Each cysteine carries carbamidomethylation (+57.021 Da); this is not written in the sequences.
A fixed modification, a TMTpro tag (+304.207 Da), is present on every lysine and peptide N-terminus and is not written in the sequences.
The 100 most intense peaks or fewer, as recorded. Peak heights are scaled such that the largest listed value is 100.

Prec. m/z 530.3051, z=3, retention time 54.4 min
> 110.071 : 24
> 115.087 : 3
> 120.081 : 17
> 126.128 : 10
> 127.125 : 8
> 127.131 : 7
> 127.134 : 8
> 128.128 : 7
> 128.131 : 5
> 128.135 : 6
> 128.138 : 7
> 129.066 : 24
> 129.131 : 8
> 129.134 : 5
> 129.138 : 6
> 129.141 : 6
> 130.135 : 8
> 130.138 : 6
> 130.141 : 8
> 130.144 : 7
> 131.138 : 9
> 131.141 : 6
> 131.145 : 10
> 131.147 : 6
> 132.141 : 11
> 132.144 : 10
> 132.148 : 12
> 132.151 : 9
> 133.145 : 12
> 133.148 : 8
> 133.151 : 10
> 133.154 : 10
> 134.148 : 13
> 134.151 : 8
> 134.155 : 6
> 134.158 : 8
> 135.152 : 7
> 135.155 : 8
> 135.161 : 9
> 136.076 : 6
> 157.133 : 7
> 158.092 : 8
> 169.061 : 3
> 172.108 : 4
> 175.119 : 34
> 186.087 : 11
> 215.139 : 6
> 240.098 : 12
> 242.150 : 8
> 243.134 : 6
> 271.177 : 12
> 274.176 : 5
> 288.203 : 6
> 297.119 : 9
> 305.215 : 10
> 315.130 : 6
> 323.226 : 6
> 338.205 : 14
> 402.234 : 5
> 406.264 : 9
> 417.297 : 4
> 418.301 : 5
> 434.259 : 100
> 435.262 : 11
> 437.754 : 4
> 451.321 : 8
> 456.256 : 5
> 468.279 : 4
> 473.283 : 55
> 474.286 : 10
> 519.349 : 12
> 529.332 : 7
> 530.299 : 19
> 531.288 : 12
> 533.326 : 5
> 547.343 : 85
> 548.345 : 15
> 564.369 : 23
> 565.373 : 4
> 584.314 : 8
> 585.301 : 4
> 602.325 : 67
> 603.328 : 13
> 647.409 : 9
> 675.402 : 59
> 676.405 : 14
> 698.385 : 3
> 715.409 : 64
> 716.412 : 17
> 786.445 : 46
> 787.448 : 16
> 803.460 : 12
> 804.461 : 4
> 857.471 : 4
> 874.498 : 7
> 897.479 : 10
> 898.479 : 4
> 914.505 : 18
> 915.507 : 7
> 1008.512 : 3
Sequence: ELQQALEGQLR - 99%
Mods: only the fixed ones | Calculated monoisotopic mass: 1587.8905 Da | Precursor mass error: +1.9 ppm | Cleavages seen: 9 of 10 | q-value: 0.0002 | Source protein: Differentially expressed in FDCP 6 homolog (DEF6, Q9H4E7) | Position in protein: 391-401 | Species: Homo sapiens | Stretches of unproven order: G8-Q9
What each peak is: {"434.259": "b1", "547.343": "b2", "602.325": "y5", "715.409": "y6", "675.402": "b3", "473.283": "y4", "786.445": "y7", "175.119": "y1", "914.505": "y8", "716.412": "y6 M+1", "787.448": "y7 M+1", "548.345": "b2 M+1", "676.405": "b3 M+1", "603.328": "y5 M+1", "134.148": "reporter", "803.460": "b4", "271.177": "y2-NH3", "132.148": "reporter", "133.145": "reporter", "519.349": "a2", "132.141": "reporter", "435.262": "b1 M+1", "186.087": "internal-GQ", "131.145": "reporter", "132.144": "reporter", "133.151": "reporter", "474.286": "y4 M+1", "305.215": "tag ion", "897.479": "y8-NH3", "126.128": "reporter", "133.154": "reporter", "406.264": "a1", "131.138": "reporter", "647.409": "a3", "132.151": "reporter", "135.161": "reporter", "297.119": "internal-EGQ-H2O", "134.151": "reporter", "130.141": "reporter", "130.135": "reporter", "158.092": "y1-NH3", "135.155": "reporter", "584.314": "y5-H2O", "134.158": "reporter", "129.131": "reporter", "127.134": "reporter", "242.150": "internal-LQ", "133.148": "reporter", "127.125": "reporter", "128.128": "reporter", "915.507": "y8 M+1", "130.144": "reporter", "127.131": "reporter", "874.498": "b5", "128.138": "reporter", "135.152": "reporter", "134.155": "reporter", "288.203": "y2", "243.134": "internal-LE", "130.138": "reporter", "128.135": "reporter", "131.147": "reporter", "315.130": "internal-EGQ", "215.139": "internal-LE-CO", "129.138": "reporter", "129.141": "reporter", "131.141": "reporter", "456.256": "y4-NH3", "128.131": "reporter", "129.134": "reporter", "857.471": "b5-NH3", "898.479": "y8-NH3 M+1", "585.301": "y5-NH3", "804.461": "b4 M+1", "698.385": "y6-NH3"}

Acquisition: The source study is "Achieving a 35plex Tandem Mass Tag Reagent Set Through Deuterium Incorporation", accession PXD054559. Sample organism: Homo sapiens. Conditions of this sample: material: cells. The digest was prepared with trypsin. Spectra were acquired by HCD fragmentation.